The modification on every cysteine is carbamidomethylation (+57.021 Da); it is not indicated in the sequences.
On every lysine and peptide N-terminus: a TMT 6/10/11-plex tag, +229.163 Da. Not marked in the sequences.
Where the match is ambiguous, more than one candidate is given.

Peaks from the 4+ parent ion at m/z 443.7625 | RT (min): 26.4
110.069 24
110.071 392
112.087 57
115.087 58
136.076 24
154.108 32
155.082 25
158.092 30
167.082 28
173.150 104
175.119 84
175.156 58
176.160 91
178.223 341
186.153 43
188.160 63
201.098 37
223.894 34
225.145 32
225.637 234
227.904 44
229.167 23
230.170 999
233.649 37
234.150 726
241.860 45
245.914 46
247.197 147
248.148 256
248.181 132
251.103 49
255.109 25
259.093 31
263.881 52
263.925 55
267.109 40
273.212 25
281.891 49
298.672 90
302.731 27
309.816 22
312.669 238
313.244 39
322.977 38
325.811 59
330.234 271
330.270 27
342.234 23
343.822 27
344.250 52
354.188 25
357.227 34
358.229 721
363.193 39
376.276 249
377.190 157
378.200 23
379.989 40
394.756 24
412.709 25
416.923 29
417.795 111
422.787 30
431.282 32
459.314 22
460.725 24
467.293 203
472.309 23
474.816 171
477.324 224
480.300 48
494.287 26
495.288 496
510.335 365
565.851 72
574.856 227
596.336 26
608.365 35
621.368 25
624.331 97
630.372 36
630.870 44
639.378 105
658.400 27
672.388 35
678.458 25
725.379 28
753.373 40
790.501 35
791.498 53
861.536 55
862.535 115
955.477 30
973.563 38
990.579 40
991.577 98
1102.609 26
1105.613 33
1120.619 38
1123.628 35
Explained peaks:
110.071	imm. H
230.170	cleaved tag
248.148	b2^2
259.093	EE internal
267.109	HE internal
312.669	b3^2
330.234	a1
358.229	b1
376.276	y1
377.190	b4^2
412.709	b5^2
417.795	y3^2
459.314	y2-18
460.725	b6-18^2
467.293	a2
472.309	NK internal
474.816	y4^2
477.324	y2
495.288	b2
510.335	y5^2
565.851	y6-18^2
574.856	y6^2
596.336	a3
624.331	b3
630.372	y7-18^2
630.870	y7-17^2
639.378	y7^2
672.388	EANK internal
725.379	a4
753.373	b4
ID: QHEEANKTK [almost certain, 99%]
PTMs: only the fixed ones | Mass error: +0.7 ppm | Cleavages seen: 8 of 8 | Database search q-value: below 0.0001 | From protein: PC4 and SFRS1-interacting protein (Psip1, Q99JF8) | Position in protein: 447-455 | Organism: Mus musculus | Observed mass: 1771.021 Da

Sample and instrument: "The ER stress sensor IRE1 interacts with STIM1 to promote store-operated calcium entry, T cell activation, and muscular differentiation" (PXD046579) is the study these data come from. Source organism: Mus musculus. Lysis, trypsin digestion, TMT labelling, pooling, Fe-NTA phosphopeptide enrichment; nanoLC C18 180 min gradient on Orbitrap Fusion Lumos, DDA with HCD MS2 in Orbitrap. Proteolytic enzyme: trypsin. Spectra were recorded on Orbitrap Fusion Lumos using HCD fragmentation.